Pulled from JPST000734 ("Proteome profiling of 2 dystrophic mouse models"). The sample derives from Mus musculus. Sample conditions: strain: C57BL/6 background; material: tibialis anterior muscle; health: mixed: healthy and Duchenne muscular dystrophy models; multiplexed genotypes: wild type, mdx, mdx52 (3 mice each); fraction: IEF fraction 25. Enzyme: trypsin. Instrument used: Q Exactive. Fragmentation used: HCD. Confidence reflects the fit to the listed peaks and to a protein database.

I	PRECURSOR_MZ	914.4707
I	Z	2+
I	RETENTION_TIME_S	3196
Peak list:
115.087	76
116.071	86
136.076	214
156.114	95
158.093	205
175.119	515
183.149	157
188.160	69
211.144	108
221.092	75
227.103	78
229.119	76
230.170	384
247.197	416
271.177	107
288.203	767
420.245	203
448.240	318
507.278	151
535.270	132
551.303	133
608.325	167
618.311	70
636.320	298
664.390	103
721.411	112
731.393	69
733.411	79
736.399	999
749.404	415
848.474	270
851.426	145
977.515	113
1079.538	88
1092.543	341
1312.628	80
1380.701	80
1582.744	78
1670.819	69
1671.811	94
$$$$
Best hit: (+229.16)-W(+31.99)STLVEDYGVELR 90%
Theoretical neutral mass: 1826.9253 Da
Matched intensity: 80%
Bonds covered: 10 of 12
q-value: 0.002
Species: Mus musculus
Observed mass: 1826.927 Da
Residues the ladder does not order: Y8-G9, V10-E11
Assignments: y1 175.119, y2 288.203, y6 736.399, y7 851.426, y9 1079.538, y12 1380.701, b1 448.240, b2 535.270, b3 636.320, b4 749.404, b5 848.474, b6 977.515, b7 1092.543, b9 1312.628, y1-NH3 158.093, y2-NH3 271.177, b3-H2O 618.311, b4-H2O 731.393, a1 420.245, a2 507.278, a3 608.325, a4 721.411, internal YG 221.092, internal VE 229.119, immonium Y 136.076, tag ion 230.170